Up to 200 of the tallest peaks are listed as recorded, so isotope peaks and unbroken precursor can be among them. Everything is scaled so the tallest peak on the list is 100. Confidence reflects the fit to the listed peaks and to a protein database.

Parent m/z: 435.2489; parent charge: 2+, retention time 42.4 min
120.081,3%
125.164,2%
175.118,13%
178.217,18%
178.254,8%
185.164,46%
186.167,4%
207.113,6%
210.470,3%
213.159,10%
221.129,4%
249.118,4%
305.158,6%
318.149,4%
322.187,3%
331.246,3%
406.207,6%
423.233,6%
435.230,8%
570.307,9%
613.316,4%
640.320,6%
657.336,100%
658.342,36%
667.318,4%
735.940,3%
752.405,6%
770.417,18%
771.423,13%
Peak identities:
m/z 175.12: y1+ +R
m/z 322.19: y2+ +F
m/z 423.23: y3+ +T
m/z 570.31: y4+ +F
m/z 657.34: y5+ +S
m/z 770.42: y6+ +L
m/z 213.16: b2+ +VL
m/z 305.16: y2-NH3+
m/z 406.21: y3-NH3+
m/z 752.41: y6-H2O+
m/z 185.16: a2+
m/z 120.08: immonium F
m/z 186.17: a2+ 13C
m/z 658.34: y5+ 13C
m/z 771.42: y6+ 13C
Candidates:
1. VLSFTFR	99%
Modifications: none | Calculated monoisotopic mass: 868.4807 Da | Precursor mass error: +2.9 ppm | Matched intensity: 79% | Backbone bonds with an ion: 6 of 6 | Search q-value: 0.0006 | Observed mass: 868.483 Da | Residues whose order the peaks leave open: none

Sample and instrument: Taxon: Pyropia haitanensis. Experimental condition: material: thalli; treatment: hydrated (control). Digestion enzyme: trypsin. Recorded with HCD fragmentation (instrument: Orbitrap Fusion Lumos).